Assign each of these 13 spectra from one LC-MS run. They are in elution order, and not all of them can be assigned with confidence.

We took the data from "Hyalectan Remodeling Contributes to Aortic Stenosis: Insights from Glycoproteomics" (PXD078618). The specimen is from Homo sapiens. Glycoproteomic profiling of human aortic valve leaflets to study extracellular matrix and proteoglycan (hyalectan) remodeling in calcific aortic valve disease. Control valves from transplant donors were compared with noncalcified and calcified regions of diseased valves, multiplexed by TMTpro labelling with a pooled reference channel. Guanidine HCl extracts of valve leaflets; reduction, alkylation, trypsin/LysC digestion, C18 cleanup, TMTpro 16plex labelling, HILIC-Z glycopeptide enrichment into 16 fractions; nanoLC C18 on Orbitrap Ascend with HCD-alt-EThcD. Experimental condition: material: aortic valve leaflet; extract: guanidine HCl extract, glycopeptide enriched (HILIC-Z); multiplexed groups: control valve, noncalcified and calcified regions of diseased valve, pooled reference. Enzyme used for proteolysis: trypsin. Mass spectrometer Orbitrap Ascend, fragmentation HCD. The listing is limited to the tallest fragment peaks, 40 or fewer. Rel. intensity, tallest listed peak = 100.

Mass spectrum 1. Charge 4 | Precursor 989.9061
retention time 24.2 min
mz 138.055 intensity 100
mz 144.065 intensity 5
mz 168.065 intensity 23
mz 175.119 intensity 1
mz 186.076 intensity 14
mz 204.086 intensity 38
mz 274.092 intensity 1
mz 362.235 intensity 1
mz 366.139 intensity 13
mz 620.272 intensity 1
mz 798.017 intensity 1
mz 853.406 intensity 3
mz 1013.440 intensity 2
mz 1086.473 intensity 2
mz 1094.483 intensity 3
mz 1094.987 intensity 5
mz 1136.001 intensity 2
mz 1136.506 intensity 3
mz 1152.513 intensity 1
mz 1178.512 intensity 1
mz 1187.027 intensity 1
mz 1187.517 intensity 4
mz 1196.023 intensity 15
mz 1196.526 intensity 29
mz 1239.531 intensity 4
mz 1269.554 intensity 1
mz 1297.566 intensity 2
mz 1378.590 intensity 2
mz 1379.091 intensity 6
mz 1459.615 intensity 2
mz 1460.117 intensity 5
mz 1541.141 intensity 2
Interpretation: (+304.21)-GPNC(+57.02)SEPEC(+57.02)PGNC(+57.02)HLR carrying about 1769 Da of N-glycan of unsettled composition
Conf.: 0.90
Runners-up: -
Fragment matches: 138.06: ox HexNAc fragment | 144.07: ox HexNAc fragment | 168.07: ox HexNAc-2H2O | 175.12: y1 | 186.08: ox HexNAc-H2O | 204.09: ox HexNAc | 362.24: b1 | 366.14: ox HexHexNAc | 620.27: y10(2+) | 853.41: y7 | 1013.44: y8 | 1094.48: Y0(2+) | 1094.99: Y0(2+) isotope | 1196.02: Y1(2+) | 1196.53: Y1(2+) isotope | 1239.53: y10 | 1297.57: Y2(2+) | 1378.59: Y3(2+) | 1379.09: Y3(2+) isotope | 1459.62: Y4(2+) | 1460.12: Y4(2+) isotope

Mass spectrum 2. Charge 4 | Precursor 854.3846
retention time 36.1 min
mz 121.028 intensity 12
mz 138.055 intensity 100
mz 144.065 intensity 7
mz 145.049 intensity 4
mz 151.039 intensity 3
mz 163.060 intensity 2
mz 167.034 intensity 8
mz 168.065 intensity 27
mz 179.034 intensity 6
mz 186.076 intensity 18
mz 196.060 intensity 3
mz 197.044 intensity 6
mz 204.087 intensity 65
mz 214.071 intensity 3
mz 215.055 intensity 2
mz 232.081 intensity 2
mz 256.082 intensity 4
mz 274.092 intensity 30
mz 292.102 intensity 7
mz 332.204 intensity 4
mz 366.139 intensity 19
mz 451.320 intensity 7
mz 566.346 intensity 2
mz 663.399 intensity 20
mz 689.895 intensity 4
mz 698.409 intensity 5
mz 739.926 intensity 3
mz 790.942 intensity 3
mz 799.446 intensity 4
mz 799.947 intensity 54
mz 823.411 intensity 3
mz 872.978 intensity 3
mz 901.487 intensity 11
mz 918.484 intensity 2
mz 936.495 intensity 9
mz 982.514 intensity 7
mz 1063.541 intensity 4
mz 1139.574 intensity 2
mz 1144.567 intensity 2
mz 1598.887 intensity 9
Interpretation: (+304.21)-N(+2018.71)NSIPDK(+304.21)
Conf.: 0.90
Runners-up: -
Fragment matches: 138.06: ox HexNAc fragment | 144.07: ox HexNAc fragment | 168.07: ox HexNAc-2H2O | 186.08: ox HexNAc-H2O | 204.09: ox HexNAc | 274.09: ox NeuAc-H2O | 292.10: ox NeuAc | 332.20: y3(2+) | 366.14: ox HexHexNAc | 451.32: y1 | 566.35: y2 | 663.40: y3 | 698.41: Y0(2+) | 799.95: Y1(2+) | 872.98: Y1+Fuc(2+) | 901.49: Y2(2+) | 982.51: Y3(2+) | 1063.54: Y4(2+) | 1144.57: Y5(2+) | 1598.89: Y1

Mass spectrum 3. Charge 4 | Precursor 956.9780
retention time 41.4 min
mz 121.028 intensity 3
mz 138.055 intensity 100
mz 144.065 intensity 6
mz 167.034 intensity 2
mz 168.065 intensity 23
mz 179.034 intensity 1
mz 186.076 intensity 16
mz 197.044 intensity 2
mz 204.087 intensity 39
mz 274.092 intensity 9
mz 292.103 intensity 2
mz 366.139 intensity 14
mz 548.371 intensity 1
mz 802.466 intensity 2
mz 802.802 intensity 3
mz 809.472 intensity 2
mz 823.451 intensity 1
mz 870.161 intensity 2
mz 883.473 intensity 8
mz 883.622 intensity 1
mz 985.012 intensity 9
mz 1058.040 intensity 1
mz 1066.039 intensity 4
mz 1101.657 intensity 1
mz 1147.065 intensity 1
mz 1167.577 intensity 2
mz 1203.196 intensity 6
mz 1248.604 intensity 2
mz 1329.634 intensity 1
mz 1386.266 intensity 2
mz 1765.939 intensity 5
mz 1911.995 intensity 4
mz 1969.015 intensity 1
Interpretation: unassigned

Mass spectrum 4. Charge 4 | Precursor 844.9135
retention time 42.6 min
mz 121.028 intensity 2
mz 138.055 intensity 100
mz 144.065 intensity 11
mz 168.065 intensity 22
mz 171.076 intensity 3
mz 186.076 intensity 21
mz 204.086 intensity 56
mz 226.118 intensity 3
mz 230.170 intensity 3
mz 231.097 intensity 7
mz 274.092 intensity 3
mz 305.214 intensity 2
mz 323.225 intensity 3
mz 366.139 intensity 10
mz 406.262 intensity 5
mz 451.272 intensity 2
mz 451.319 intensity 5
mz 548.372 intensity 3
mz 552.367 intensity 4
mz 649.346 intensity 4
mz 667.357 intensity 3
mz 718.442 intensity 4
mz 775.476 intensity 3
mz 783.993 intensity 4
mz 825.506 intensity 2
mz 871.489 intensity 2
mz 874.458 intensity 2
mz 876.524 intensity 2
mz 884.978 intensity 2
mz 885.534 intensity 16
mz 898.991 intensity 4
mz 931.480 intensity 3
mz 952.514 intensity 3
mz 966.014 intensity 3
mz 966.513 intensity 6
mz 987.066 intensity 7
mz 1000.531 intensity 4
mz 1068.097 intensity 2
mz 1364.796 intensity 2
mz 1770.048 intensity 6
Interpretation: (+304.21)-TPLTANITK(+304.21) carrying about 1810 Da of N-glycan of unsettled composition
Conf.: 0.90
Runners-up: -
Fragment matches: 138.06: ox HexNAc fragment | 144.07: ox HexNAc fragment | 168.07: ox HexNAc-2H2O | 186.08: ox HexNAc-H2O | 204.09: ox HexNAc | 305.21: tag ion | 366.14: ox HexHexNAc | 406.26: b1 | 451.32: y1 | 552.37: y2 | 783.99: Y0(2+) | 885.53: Y1(2+) | 987.07: Y2(2+) | 1068.10: Y3(2+) | 1770.05: Y1

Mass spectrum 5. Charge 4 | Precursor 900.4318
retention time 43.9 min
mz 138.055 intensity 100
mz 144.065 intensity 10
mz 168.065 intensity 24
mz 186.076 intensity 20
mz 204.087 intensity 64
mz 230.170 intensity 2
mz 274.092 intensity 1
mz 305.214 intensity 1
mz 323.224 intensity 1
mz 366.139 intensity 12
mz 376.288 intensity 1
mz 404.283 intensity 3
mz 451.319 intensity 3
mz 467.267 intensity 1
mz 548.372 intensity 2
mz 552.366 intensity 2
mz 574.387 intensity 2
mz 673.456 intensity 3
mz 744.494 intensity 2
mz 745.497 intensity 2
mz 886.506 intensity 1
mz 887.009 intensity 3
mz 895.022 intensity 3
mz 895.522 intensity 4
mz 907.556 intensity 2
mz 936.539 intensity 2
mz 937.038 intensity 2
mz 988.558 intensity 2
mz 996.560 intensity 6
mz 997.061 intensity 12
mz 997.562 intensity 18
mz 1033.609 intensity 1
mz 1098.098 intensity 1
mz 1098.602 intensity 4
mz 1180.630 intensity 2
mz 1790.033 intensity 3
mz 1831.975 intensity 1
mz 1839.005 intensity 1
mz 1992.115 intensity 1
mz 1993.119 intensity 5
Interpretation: (+304.21)-VGLVAYSNETK(+304.21) plus an N-glycan near 1810 Da; its composition is open
Conf.: 0.90
Runners-up: -
Fragment matches: 138.06: ox HexNAc fragment | 144.07: ox HexNAc fragment | 168.07: ox HexNAc-2H2O | 186.08: ox HexNAc-H2O | 204.09: ox HexNAc | 305.21: tag ion | 366.14: ox HexHexNAc | 376.29: a1 | 404.28: b1 | 451.32: y1 | 552.37: y2 | 574.39: b3 | 673.46: b4 | 744.49: b5 | 895.02: Y0(2+) | 895.52: Y0(2+) isotope | 907.56: b6 | 996.56: Y1(2+) | 997.06: Y1(2+) isotope | 997.56: Y1(2+) 2nd isotope | 1098.10: Y2(2+) | 1992.12: Y1

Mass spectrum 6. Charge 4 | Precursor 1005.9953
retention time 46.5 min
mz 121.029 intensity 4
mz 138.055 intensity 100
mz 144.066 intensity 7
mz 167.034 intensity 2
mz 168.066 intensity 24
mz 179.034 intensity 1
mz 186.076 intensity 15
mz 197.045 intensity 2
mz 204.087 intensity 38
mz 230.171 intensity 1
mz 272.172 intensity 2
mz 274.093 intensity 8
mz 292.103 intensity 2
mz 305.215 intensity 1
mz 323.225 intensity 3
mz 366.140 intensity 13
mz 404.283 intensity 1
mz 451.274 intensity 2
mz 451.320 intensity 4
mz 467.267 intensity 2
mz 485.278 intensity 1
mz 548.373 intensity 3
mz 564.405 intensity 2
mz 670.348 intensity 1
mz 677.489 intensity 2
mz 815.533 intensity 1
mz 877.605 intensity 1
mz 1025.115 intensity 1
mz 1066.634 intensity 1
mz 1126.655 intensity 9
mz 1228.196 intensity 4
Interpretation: (+304.21)-VHINTTSDSILLK(+304.21) with an N-glycan of about 1972 Da, composition not settled
Conf.: 0.90
Runners-up: -
Fragment matches: 138.06: ox HexNAc fragment | 144.07: ox HexNAc fragment | 168.07: ox HexNAc-2H2O | 186.08: ox HexNAc-H2O | 204.09: ox HexNAc | 305.22: tag ion | 366.14: ox HexHexNAc | 404.28: b1 | 451.32: y1 | 564.41: y2 | 677.49: y3 | 877.61: y5 | 1025.12: Y0(2+) | 1126.66: Y1(2+) | 1228.20: Y2(2+)

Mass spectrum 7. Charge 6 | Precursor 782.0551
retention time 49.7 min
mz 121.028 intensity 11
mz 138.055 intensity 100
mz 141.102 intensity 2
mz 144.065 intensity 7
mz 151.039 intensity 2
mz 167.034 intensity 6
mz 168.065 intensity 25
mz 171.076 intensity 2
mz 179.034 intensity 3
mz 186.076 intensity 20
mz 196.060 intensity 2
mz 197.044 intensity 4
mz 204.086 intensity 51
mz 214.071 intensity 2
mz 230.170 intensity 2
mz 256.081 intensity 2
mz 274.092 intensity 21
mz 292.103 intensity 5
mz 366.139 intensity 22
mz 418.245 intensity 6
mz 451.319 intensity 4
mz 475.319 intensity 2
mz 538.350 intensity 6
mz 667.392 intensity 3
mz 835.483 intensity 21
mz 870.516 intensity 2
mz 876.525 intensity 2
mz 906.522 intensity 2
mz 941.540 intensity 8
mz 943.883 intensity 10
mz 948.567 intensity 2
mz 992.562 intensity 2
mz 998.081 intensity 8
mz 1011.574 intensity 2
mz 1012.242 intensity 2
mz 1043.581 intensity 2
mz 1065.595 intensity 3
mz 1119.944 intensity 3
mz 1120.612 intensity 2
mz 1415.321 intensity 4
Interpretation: (+304.21)-TQLAK(+304.21)N(+2059.73)ETLALPAESK(+304.21) with an M+1 precursor
Conf.: 0.90
Runners-up: -
Fragment matches: 138.06: ox HexNAc fragment | 144.07: ox HexNAc fragment | 168.07: ox HexNAc-2H2O | 186.08: ox HexNAc-H2O | 204.09: ox HexNAc | 274.09: ox NeuAc-H2O | 292.10: ox NeuAc | 366.14: ox HexHexNAc | 418.25: y5(2+) | 451.32: y1 | 538.35: y2 | 667.39: y3 | 835.48: y5 | 943.88: Y1(3+) | 948.57: y6 | 992.56: Y1+Fuc(3+) | 1011.57: Y2(3+) | 1065.60: Y3(3+) | 1415.32: Y1(2+)

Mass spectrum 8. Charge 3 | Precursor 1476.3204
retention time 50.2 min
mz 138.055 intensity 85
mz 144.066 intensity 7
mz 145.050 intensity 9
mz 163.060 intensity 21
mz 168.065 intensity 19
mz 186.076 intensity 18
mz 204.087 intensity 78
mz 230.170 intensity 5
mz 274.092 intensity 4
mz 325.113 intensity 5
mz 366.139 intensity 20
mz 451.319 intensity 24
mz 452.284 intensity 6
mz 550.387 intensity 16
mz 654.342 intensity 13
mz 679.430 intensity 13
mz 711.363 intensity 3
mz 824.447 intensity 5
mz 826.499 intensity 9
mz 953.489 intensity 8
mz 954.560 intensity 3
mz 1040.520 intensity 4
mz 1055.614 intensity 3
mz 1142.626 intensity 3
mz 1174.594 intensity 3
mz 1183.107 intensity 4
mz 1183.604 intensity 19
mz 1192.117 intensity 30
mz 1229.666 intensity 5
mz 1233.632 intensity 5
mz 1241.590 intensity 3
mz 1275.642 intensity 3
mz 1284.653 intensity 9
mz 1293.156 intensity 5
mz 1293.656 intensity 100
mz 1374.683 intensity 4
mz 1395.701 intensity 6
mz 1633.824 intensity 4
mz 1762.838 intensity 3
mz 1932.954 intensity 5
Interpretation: (+304.21)-FSDGLESNSSTQFEVK(+304.21) plus an N-glycan near 2044 Da; its composition is open
Conf.: 0.90
Runners-up: -
Fragment matches: 138.06: ox HexNAc fragment | 144.07: ox HexNAc fragment | 168.07: ox HexNAc-2H2O | 186.08: ox HexNAc-H2O | 204.09: ox HexNAc | 274.09: ox NeuAc-H2O | 366.14: ox HexHexNAc | 451.32: y1 | 452.28: b1 | 550.39: y2 | 654.34: b3 | 679.43: y3 | 711.36: b4 | 824.45: b5 | 826.50: y4 | 953.49: b6 | 954.56: y5 | 1040.52: b7 | 1055.61: y6 | 1192.12: Y0(2+) | 1229.67: y8 | 1241.59: b9 | 1293.66: Y1(2+)

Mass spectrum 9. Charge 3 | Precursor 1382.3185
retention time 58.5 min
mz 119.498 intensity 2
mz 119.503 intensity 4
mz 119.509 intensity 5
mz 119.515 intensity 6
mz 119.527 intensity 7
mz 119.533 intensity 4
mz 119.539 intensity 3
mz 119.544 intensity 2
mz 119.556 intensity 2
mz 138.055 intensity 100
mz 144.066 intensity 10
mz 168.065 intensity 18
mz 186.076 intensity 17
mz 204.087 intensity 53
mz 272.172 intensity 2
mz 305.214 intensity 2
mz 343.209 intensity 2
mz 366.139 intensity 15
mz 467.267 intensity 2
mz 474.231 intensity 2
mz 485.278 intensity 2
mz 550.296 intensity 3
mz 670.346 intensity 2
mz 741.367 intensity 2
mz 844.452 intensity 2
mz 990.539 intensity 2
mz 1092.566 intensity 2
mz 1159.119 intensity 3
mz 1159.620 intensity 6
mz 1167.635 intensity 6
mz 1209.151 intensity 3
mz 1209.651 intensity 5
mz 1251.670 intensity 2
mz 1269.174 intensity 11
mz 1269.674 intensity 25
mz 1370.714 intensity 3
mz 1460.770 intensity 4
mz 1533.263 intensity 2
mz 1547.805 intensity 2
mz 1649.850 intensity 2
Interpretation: (+304.21)-GPNLTSPASITFTTGLEAPR, glycosylated (about 1810 Da of glycan, composition uncertain), taking the precursor as the M+1 isotope peak
Conf.: 0.90
Runners-up: -
Fragment matches: 138.06: ox HexNAc fragment | 144.07: ox HexNAc fragment | 168.07: ox HexNAc-2H2O | 186.08: ox HexNAc-H2O | 204.09: ox HexNAc | 272.17: y2 | 305.21: tag ion | 343.21: y3 | 366.14: ox HexHexNAc | 844.45: y8 | 1092.57: y10 | 1167.64: Y0(2+) | 1269.17: Y1(2+) | 1269.67: Y1(2+) isotope | 1370.71: Y2(2+) | 1460.77: y14 | 1547.81: y15

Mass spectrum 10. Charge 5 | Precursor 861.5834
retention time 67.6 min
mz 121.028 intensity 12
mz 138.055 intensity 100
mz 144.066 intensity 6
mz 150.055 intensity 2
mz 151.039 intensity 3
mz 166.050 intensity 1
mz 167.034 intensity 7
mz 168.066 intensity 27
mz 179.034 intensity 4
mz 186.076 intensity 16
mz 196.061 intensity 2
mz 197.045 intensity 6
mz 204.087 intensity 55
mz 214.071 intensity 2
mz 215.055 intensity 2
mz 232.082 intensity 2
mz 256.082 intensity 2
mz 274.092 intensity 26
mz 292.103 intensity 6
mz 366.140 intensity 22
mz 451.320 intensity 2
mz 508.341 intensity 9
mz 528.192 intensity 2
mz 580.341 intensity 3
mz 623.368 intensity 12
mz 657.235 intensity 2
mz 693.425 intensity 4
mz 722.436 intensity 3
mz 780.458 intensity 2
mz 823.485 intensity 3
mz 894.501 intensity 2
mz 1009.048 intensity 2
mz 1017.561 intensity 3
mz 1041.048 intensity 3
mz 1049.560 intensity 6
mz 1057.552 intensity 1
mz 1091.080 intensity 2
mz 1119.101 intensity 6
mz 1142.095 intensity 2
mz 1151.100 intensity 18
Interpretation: (+304.21)-GAFISN(+2204.77)FSM(+15.99)TVDGK(+304.21) with an M+1 precursor
Conf.: 0.90
Runners-up: -
Fragment matches: 138.06: ox HexNAc fragment | 144.07: ox HexNAc fragment | 168.07: ox HexNAc-2H2O | 186.08: ox HexNAc-H2O | 204.09: ox HexNAc | 274.09: ox NeuAc-H2O | 292.10: ox NeuAc | 366.14: ox HexHexNAc | 451.32: y1 | 508.34: y2 | 528.19: ox Hex2HexNAc | 580.34: b3 | 623.37: y3 | 657.24: ox HexHexNAcNeuAc | 693.43: b4 | 722.44: y4 | 780.46: b5 | 823.49: y5 | 894.50: b6 | 1049.56: Y0(2+) | 1057.55: y7 | 1151.10: Y1(2+)

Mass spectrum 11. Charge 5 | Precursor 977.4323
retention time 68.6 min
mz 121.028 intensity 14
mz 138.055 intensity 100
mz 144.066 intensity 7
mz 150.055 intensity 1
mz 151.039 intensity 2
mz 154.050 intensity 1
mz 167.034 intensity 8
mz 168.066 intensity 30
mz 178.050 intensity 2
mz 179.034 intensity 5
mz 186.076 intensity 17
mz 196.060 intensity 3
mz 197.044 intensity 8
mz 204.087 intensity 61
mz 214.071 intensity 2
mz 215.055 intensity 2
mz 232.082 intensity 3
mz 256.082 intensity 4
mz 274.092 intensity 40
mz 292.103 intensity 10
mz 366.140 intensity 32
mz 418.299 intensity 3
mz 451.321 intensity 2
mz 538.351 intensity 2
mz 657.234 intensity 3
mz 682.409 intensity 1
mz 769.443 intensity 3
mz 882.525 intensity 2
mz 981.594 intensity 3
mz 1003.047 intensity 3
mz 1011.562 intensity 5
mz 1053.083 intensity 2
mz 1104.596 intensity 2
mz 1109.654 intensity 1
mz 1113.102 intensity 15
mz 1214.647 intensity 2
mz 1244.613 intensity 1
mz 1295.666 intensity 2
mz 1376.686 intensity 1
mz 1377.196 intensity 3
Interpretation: (+304.21)-ITYSIVQTN(+2861.00)C(+57.02)SK(+304.21)
Conf.: 0.90
Runners-up: -
Fragment matches: 138.06: ox HexNAc fragment | 144.07: ox HexNAc fragment | 168.07: ox HexNAc-2H2O | 186.08: ox HexNAc-H2O | 204.09: ox HexNAc | 274.09: ox NeuAc-H2O | 292.10: ox NeuAc | 366.14: ox HexHexNAc | 418.30: b1 | 451.32: y1 | 538.35: y2 | 657.23: ox HexHexNAcNeuAc | 682.41: b3 | 769.44: b4 | 882.53: b5 | 981.59: b6 | 1011.56: Y0(2+) | 1109.65: b7 | 1113.10: Y1(2+) | 1214.65: Y2(2+) | 1295.67: Y3(2+) | 1376.69: Y4(2+) | 1377.20: Y4(2+) isotope

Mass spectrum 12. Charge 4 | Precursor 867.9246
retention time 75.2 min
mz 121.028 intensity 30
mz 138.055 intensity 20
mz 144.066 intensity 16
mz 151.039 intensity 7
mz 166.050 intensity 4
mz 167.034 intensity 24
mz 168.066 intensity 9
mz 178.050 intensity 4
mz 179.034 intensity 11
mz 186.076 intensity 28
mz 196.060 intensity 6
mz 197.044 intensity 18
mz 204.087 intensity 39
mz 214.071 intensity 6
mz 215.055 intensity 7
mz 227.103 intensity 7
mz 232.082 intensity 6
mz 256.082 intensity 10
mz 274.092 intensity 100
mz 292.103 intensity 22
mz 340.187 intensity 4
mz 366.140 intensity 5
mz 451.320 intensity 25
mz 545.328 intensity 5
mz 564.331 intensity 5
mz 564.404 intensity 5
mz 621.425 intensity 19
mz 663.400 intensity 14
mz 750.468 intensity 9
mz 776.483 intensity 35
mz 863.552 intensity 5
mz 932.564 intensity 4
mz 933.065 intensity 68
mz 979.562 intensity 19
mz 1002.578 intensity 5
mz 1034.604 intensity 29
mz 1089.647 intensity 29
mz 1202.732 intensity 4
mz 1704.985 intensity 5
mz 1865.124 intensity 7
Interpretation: (+304.21)-SATVIPEIEGIK(+304.21) and O-linked sugar of composition HexNAc2Hex2NeuAc3 (+1603.551 Da), position not fixed by the fragments
Conf.: 0.90
Runners-up: -
Fragment matches: 138.06: ox HexNAc fragment | 144.07: ox HexNAc fragment | 168.07: ox HexNAc-2H2O | 186.08: ox HexNAc-H2O | 204.09: ox HexNAc | 227.10: internal-PE | 274.09: ox NeuAc-H2O | 292.10: ox NeuAc | 340.19: internal-IPE | 366.14: ox HexHexNAc | 451.32: y1 | 545.33: y7(2+) | 564.33: b3 | 564.40: y2 | 621.43: y3 | 663.40: b4 | 750.47: y4 | 776.48: b5 | 863.55: y5 | 933.07: Y0(2+) | 1002.58: b7 | 1034.60: Y1(2+) | 1089.65: y7 | 1202.73: y8 | 1865.12: Y0

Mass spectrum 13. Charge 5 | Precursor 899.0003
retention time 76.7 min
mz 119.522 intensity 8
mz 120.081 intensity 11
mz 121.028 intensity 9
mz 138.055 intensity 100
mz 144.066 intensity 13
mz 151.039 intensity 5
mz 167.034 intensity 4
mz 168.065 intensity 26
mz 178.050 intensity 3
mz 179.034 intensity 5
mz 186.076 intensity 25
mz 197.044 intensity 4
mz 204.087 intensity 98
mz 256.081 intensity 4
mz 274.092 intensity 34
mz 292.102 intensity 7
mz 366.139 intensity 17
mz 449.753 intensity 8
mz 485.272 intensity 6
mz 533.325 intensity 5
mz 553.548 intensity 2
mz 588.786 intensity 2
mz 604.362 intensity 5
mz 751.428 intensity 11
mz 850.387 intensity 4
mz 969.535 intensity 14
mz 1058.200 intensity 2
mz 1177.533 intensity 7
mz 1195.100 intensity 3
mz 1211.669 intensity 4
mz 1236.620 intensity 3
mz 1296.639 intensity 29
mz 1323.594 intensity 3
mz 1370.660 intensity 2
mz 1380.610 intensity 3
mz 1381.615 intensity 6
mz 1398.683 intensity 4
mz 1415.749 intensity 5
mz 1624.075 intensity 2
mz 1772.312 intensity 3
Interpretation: (+304.21)-LDAFFALEGFPTEPNSSSR, glycosylated (about 2102 Da of glycan, composition uncertain)
Conf.: 0.90
Runners-up: -
Fragment matches: 120.08: F immonium | 138.06: ox HexNAc fragment | 144.07: ox HexNAc fragment | 168.07: ox HexNAc-2H2O | 186.08: ox HexNAc-H2O | 204.09: ox HexNAc | 366.14: ox HexHexNAc | 533.33: b2 | 604.36: b3 | 751.43: b4 | 969.54: b6 | 1195.10: Y0(2+) | 1211.67: b8 | 1296.64: Y1(2+) | 1415.75: b10